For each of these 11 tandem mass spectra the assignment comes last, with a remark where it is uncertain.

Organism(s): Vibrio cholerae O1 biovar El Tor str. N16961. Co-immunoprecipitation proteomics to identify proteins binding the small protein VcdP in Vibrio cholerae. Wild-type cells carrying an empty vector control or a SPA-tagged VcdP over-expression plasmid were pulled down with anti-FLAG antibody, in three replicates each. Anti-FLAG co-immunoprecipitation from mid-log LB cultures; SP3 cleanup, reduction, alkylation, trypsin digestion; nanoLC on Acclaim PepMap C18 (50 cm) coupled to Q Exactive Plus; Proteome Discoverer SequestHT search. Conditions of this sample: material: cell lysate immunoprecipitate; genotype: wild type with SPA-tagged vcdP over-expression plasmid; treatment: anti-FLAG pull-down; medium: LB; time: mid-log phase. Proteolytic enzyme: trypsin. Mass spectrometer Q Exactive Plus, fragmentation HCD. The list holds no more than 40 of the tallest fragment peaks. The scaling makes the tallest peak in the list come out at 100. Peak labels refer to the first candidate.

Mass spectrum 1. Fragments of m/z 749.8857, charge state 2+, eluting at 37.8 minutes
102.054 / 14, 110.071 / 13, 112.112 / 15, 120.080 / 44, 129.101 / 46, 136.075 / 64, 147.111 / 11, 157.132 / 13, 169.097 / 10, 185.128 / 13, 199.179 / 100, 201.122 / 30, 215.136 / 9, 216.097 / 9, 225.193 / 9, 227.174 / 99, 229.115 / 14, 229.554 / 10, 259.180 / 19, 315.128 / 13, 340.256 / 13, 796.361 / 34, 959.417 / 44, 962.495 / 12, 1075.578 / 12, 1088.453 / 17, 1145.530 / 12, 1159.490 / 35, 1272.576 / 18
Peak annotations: 102.054 [imm E] | 120.080 [imm F] | 129.101 [y1-H2O+] | 136.075 [imm Y] | 147.111 [y1+] | 157.132 [internal-LA-CO] | 185.128 [internal-LA] | 199.179 [a2+] | 227.174 [b2+] | 340.256 [b3+] | 796.361 [y6+] | 959.417 [y7+] | 1088.453 [y8+] | 1159.490 [y9+] | 1272.576 [y10+]
Sequence: LILAEYFNMEQK
Confidence: 0.99
Modified residues: none; Residues the ladder does not order: F7-Q11

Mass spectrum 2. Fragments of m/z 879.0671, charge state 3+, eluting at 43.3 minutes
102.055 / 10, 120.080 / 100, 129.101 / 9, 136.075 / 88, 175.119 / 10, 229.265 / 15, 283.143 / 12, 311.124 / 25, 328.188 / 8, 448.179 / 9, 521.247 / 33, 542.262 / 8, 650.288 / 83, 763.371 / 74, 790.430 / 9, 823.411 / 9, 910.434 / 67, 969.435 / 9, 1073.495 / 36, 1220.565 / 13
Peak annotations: 102.055 [imm E] | 120.080 [imm F] | 136.075 [imm Y] | 175.119 [y1+] | 448.179 [internal-NGEF] | 521.247 [y4+] | 650.288 [y5+] | 763.371 [y6+] | 910.434 [y7+] | 1073.495 [y8+] | 1220.565 [y9+]
Sequence: GAGTFEFLYENGEFYFIEMNTR
Confidence: 0.90
Modified residues: none; Residues the ladder does not order: G1-E13, M19-T21

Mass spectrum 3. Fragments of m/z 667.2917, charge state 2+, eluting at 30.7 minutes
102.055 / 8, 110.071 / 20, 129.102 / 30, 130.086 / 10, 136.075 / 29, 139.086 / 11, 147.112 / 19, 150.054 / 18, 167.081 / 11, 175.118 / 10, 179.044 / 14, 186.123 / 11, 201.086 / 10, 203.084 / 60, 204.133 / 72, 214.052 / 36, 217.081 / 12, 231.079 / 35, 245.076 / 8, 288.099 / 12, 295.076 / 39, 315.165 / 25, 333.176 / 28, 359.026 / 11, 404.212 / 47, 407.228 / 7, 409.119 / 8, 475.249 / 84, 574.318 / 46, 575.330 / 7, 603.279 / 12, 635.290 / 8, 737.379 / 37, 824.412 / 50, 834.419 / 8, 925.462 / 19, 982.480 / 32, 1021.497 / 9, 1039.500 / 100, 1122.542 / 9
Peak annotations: 102.055 [imm E] | 129.102 [y1-H2O+] | 130.086 [y1-NH3+] | 136.075 [imm Y] | 147.112 [y1+] | 186.123 [y2-H2O+] | 201.086 [internal-AE] | 204.133 [y2+] | 231.079 [b2-CH4SO+] | 288.099 [b3-CH4SO+] | 295.076 [b2+] | 315.165 [y3-H2O+] | 333.176 [y3+] | 404.212 [y4+] | 409.119 [b4+] | 475.249 [y5+] | 574.318 [y6+] | 635.290 [p-CH4SO++] | 737.379 [y7+] | 824.412 [y8+] | 925.462 [y9+] | 982.480 [y10+] | 1021.497 [y11-H2O+] | 1039.500 [y11+] | 1122.542 [y12-CH4SO+]
Sequence: M(ox)M(ox)GGTSYVAAEGK
Confidence: 0.99
Modified residues: oxidation on M1 and oxidation on M2; Residues the ladder does not order: none

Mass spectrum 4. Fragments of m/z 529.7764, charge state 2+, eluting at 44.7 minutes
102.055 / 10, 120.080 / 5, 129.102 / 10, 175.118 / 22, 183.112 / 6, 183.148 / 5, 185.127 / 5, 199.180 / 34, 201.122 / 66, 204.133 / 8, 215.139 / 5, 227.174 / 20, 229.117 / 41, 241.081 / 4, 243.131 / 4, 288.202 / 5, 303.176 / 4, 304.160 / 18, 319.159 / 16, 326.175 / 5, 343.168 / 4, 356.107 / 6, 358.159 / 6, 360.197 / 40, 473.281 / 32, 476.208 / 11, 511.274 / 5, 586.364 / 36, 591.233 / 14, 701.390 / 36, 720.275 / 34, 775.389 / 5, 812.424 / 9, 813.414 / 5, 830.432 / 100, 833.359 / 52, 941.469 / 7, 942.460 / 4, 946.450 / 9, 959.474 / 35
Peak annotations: 102.055 [imm E] | 175.118 [y1+] | 199.180 [internal-LL-CO] | 201.122 [a2+] | 227.174 [internal-LL] | 229.117 [b2+] | 303.176 [y2+] | 343.168 [y3-NH3+] | 358.159 [b3+] | 360.197 [y3+] | 473.281 [y4+] | 586.364 [y5+] | 701.390 [y6+] | 812.424 [y7-H2O+] | 830.432 [y7+] | 941.469 [y8-H2O+] | 959.474 [y8+]
Sequence: VEEDLLGQR
Confidence: 0.99
Modified residues: none; Residues the ladder does not order: none

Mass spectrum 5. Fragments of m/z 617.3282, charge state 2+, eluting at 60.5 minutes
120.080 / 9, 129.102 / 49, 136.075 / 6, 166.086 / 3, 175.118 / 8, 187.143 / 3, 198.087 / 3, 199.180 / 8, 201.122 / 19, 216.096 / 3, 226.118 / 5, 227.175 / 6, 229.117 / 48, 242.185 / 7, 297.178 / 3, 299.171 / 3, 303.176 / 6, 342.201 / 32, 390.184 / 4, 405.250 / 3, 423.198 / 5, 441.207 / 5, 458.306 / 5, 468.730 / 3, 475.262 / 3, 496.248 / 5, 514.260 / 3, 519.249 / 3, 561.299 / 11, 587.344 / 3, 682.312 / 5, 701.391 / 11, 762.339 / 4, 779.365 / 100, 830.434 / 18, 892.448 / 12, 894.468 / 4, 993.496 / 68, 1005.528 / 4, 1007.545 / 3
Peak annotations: 136.075 [imm Y] | 175.118 [y1+] | 199.180 [internal-LL-CO] | 201.122 [a2+] | 227.175 [internal-LL] | 229.117 [b2+] | 303.176 [y2+] | 342.201 [b3+] | 390.184 [y6++] | 519.249 [y4+] | 682.312 [y5+] | 762.339 [y6-NH3+] | 779.365 [y6+] | 892.448 [y7+] | 1005.528 [y8+]
Sequence: DLLIPYSEQR
Confidence: 0.99
Modified residues: none; Residues the ladder does not order: D1-L2, S7-E8

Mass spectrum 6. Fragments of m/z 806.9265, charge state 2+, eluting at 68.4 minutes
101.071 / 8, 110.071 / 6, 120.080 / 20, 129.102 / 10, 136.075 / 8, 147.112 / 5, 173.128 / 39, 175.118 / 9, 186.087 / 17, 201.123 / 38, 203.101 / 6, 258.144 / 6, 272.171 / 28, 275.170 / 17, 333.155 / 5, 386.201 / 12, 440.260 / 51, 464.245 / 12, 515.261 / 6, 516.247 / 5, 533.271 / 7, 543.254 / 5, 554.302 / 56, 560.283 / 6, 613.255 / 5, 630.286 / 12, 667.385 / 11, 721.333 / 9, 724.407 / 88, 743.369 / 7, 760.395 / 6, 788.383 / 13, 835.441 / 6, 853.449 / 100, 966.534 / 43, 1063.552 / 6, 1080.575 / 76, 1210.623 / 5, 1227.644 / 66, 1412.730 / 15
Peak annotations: 101.071 [imm Q] | 120.080 [imm F] | 173.128 [a2+] | 175.118 [y1+] | 186.087 [internal-GQ] | 201.123 [b2+] | 258.144 [b3+] | 272.171 [y2+] | 333.155 [internal-GQF] | 386.201 [b4+] | 440.260 [y4+] | 515.261 [b5-H2O+] | 516.247 [b5-NH3+] | 533.271 [b5+] | 554.302 [y5+] | 630.286 [b6-NH3+] | 667.385 [y6+] | 724.407 [y7+] | 743.369 [b7-NH3+] | 760.395 [b7+] | 835.441 [y8-H2O+] | 853.449 [y8+] | 966.534 [y9+] | 1063.552 [y10-NH3+] | 1080.575 [y10+] | 1210.623 [y11-NH3+] | 1227.644 [y11+] | 1412.730 [y13+]
Sequence: SLGQFNLEGINPAPR
Confidence: 0.99
Modified residues: none; Residues the ladder does not order: S1-L2, P12-A13

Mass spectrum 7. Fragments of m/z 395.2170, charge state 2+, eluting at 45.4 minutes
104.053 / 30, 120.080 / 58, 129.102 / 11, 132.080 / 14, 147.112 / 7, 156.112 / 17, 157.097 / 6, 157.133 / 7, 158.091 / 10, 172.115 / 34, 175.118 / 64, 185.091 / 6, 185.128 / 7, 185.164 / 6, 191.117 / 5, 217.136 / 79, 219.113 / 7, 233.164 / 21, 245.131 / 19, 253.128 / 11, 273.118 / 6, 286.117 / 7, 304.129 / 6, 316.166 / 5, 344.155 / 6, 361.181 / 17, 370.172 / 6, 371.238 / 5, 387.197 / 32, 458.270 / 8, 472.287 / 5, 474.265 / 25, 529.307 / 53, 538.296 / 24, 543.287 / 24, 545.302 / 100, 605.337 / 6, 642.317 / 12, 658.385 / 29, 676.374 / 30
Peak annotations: 104.053 [imm M] | 157.133 [internal-LA-CO] | 158.091 [y1-NH3+] | 175.118 [y1+] | 185.128 [internal-LA] | 217.136 [a2+] | 245.131 [b2+] | 273.118 [y2-NH3+] | 316.166 [b3+] | 344.155 [y3-NH3+] | 361.181 [y3+] | 474.265 [y4+] | 545.302 [y5+] | 658.385 [y6+]
Sequence: MLALADR
Confidence: 0.99
Modified residues: none; Residues the ladder does not order: A5-D6

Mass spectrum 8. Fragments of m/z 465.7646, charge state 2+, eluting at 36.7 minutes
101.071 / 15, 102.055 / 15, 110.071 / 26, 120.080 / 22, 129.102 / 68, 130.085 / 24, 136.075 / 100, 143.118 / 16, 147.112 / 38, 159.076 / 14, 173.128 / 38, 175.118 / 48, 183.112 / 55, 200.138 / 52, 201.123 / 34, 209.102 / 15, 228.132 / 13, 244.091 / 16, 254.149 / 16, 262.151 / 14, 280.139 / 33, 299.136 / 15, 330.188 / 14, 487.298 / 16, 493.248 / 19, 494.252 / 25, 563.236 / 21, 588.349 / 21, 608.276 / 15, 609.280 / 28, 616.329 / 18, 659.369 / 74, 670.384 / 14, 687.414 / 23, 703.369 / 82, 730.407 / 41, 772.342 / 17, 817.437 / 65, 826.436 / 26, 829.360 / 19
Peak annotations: 129.102 [y1-H2O+] | 130.085 [y1-NH3+] | 147.112 [y1+] | 173.128 [a2+] | 183.112 [b2-H2O+] | 201.123 [b2+] | 254.149 [b3-H2O+] | 299.136 [internal-PSN] | 330.188 [y6++] | 659.369 [y6+] | 730.407 [y7+] | 817.437 [y8+]
Sequence: ISAPSNLTK
Confidence: 0.99
Modified residues: none; Residues the ladder does not order: P4-T8

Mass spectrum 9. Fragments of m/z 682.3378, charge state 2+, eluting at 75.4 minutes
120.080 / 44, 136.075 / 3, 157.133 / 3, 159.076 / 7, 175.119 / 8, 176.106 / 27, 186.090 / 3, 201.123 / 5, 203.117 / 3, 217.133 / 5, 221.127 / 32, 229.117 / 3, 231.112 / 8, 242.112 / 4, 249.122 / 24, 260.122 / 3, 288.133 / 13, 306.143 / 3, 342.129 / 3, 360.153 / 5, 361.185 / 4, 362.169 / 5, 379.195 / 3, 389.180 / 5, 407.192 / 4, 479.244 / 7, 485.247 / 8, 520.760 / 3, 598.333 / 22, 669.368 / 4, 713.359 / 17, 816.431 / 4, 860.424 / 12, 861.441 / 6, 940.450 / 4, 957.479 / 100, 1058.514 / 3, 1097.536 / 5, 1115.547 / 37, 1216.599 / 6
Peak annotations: 120.080 [imm F] | 136.075 [imm Y] | 159.076 [internal-TG] | 175.119 [y1+] | 201.123 [internal-DL-CO] | 221.127 [a2+] | 229.117 [internal-DL] | 231.112 [b2-H2O+] | 242.112 [internal-TGT-H2O] | 249.122 [b2+] | 260.122 [internal-TGT] | 288.133 [b3-H2O+] | 306.143 [b3+] | 360.153 [internal-PFD] | 379.195 [a4+] | 389.180 [b4-H2O+] | 407.192 [b4+] | 479.244 [y7++] | 485.247 [y3+] | 520.760 [y8-H2O++] | 598.333 [y4+] | 713.359 [y5+] | 860.424 [y6+] | 940.450 [y7-NH3+] | 957.479 [y7+] | 1097.536 [y9-H2O+] | 1115.547 [y9+] | 1216.599 [y10+]
Sequence: FTGTPFDLFYR
Confidence: 0.99
Modified residues: none; Residues the ladder does not order: F9-Y10

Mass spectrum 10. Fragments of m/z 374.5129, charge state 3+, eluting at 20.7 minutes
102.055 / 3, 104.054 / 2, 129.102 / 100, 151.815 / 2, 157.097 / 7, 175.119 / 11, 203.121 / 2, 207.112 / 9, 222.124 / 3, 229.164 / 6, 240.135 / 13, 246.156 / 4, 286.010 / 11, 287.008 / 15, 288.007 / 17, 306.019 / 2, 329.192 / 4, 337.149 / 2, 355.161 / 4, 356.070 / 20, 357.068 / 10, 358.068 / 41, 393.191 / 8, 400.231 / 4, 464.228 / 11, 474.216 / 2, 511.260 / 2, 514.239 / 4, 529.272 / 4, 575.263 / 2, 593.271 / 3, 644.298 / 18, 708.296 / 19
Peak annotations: 102.055 [imm E] | 104.054 [imm M] | 129.102 [a2+] | 157.097 [b2+] | 175.119 [y1+] | 246.156 [y2+] | 329.192 [y3-CH4SO+] | 393.191 [y3+] | 400.231 [y4-CH4SO+] | 464.228 [y4+] | 529.272 [y5-CH4SO+] | 575.263 [y5-H2O+] | 593.271 [y5+] | 644.298 [y6-CH4SO+] | 708.296 [y6+]
Sequence: GVEKDEAM(ox)AR
Confidence: 0.99
Modified residues: oxidation on M8; Residues the ladder does not order: G1-V2, E3-K4

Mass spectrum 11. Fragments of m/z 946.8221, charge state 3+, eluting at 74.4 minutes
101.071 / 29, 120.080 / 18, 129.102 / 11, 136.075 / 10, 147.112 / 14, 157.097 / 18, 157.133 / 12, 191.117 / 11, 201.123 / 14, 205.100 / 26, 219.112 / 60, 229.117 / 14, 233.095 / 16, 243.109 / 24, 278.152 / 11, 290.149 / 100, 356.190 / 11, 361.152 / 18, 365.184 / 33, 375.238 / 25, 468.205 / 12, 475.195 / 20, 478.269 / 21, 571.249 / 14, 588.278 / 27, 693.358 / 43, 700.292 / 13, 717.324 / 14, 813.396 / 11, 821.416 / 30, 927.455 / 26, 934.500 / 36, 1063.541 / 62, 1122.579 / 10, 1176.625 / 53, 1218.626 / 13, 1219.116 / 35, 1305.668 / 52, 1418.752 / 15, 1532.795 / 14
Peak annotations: 120.080 [imm F] | 129.102 [y1-H2O+] | 147.112 [y1+] | 191.117 [a2+] | 219.112 [b2+] | 290.149 [b3+] | 1122.579 [y10+]
Sequence: FAAIPTTVGAGSEVSSAAVMLDSVTNSKK
Confidence: 0.60